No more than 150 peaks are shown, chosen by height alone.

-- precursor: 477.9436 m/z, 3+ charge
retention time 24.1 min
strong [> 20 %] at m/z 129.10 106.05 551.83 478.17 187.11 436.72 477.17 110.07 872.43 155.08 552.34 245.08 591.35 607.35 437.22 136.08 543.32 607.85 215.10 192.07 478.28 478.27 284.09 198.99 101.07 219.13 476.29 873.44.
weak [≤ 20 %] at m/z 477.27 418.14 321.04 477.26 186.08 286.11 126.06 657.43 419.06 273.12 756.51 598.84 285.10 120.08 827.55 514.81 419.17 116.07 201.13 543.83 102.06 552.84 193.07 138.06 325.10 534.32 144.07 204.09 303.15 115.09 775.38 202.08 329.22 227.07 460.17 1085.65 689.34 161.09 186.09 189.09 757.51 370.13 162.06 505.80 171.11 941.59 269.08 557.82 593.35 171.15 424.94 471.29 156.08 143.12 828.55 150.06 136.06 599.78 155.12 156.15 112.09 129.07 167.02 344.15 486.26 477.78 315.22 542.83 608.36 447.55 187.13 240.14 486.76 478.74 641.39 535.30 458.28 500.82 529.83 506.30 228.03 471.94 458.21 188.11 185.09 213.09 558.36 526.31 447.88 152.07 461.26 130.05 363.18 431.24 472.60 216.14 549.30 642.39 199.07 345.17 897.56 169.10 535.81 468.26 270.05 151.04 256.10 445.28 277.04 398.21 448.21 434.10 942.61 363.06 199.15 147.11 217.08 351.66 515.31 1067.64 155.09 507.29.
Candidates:
1. TSKKIVVANSGQLS (confidence 0.99)
Chemical formula: C61H110N18O21
Explained intensity: 22%
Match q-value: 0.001
Order not shown by the fragments: T1-S2
Annotation:
| m/z | ion |
|---|---|
| 106.05 | y1 |
| 607.35 | b12++ |
| 543.32 | b11++ |
| 607.85 | b12++ isotope |
| 101.07 | imm(Q) |
| 219.13 | y2 |
| 657.43 | b6 |
| 273.12 | int. ANS |
| 756.51 | b7 |
| 598.84 | b12-NH3++ |
| 827.55 | b8 |
| 514.81 | b10++ |
| 201.13 | y2-H2O |
| 543.83 | b11++ isotope |
| 534.32 | b11-H2O++ |
| 775.38 | y8 |
| 329.22 | b6++ |
| 1085.65 | b11 |
| 161.09 | a2 |
| 189.09 | b2 |
| 757.51 | b7 isotope |
| 505.80 | b10-H2O++ |
| 941.59 | b9 |
| 471.29 | b9++ |
| 828.55 | b8 isotope |
| 506.30 | b10-NH3++ |
| 471.94 | p-H2O+++ |
| 558.36 | b5 |
| 445.28 | b4 |
| 515.31 | b10++ isotope |
| 1067.64 | b11-H2O |

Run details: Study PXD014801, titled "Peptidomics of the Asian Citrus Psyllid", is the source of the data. The sample under study is from Diaphorina citri. The spectra come from peptides that were not subjected to protease digestion. For these measurements the instrument was Orbitrap Fusion Lumos.